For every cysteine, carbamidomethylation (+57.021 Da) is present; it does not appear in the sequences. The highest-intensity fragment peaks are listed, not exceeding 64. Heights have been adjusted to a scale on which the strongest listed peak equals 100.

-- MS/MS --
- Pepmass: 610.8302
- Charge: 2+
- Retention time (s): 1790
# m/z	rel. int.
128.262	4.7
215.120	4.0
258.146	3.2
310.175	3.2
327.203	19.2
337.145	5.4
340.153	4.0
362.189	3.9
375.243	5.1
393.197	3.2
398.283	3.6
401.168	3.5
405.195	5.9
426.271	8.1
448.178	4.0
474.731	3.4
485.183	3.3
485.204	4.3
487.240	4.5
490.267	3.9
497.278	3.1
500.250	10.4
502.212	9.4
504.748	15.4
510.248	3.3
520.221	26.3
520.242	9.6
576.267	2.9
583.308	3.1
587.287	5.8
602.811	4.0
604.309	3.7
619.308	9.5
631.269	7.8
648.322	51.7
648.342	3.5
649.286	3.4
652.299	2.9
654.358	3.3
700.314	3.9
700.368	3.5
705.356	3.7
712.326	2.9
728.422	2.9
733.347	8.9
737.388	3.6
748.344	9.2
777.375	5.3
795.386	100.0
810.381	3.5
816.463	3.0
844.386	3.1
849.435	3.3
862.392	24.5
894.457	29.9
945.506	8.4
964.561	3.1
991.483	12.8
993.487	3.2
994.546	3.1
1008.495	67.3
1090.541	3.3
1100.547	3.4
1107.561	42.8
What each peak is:
405.195: y3
520.221: y4
648.322: y5
795.386: y6
894.457: y7
1008.495: y8
504.748: y8²⁺
1107.561: y9
327.203: b3
426.271: b4
816.463: b7
945.506: b8
258.146: y2-H2O
502.212: y4-H2O
777.375: y6-H2O
991.483: y8-NH3
1090.541: y9-NH3
310.175: b3-NH3
490.267: int(VFKD)
520.242: int(FKDE)
Top candidate: LVNVFKDEEK
P(correct): 0.99
Mods: none; Theoretical neutral mass: 1219.6449 Da; Precursor error: +0.8 ppm; Matched intensity: 67%; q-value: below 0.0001; Measured neutral mass: 1219.646 Da; Residues whose order the peaks leave open: E9-K10

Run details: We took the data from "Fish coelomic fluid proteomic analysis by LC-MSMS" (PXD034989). Digestion enzyme: trypsin. Instrument | timsTOF Pro.